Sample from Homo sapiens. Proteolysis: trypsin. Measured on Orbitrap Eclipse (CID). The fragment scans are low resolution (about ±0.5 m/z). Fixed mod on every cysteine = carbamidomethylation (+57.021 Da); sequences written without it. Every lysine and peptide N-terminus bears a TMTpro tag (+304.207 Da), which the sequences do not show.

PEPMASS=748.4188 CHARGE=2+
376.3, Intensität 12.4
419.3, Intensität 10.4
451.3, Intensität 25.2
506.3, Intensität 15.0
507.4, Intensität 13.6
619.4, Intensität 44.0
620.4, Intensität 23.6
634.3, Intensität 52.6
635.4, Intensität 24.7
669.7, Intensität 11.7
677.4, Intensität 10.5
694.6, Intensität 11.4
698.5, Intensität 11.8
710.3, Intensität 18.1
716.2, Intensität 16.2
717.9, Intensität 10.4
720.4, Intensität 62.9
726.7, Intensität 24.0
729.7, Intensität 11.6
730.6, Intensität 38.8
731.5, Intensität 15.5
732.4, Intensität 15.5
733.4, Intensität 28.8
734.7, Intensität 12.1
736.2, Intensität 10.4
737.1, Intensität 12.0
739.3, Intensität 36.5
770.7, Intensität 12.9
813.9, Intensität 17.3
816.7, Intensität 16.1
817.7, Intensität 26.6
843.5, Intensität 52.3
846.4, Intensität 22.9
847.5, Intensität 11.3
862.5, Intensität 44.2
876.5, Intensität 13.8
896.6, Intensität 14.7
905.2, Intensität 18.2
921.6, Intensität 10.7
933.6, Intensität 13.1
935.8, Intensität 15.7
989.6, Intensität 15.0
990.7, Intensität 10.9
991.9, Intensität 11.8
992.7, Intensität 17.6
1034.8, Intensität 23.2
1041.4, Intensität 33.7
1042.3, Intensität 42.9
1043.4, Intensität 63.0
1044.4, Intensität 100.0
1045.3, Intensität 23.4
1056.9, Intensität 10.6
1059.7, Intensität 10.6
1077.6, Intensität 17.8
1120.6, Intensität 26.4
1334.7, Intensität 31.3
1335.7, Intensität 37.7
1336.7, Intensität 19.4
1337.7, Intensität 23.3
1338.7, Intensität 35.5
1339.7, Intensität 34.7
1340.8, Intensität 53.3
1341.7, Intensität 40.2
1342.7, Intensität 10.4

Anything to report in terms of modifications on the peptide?
No, there is none to report.

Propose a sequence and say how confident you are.
AMLIEAGSPFR 99%

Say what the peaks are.
y3 at 419.3; y4 at 506.3; y6 at 634.3; y8 at 876.5; y9 at 989.6; y10 at 1120.6; b1 at 376.3; b3 at 620.4; b4 at 733.4; b5 at 862.5; b6 at 933.6; b8 at 1077.6; b8-H2O at 1059.7; precursor-H2O(2+) at 739.3; y6 M+1 at 635.4; y9 M+1 at 990.7

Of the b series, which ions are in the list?
b1, b3, b4, b5, b6 and b8.

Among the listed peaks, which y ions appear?
y3, y4, y6, y8, y9 and y10.

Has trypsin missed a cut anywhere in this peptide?
None were missed.

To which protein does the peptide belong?
Transformation/transcription domain-associated protein (TRRAP, Q9Y4A5), residues 1545 to 1555.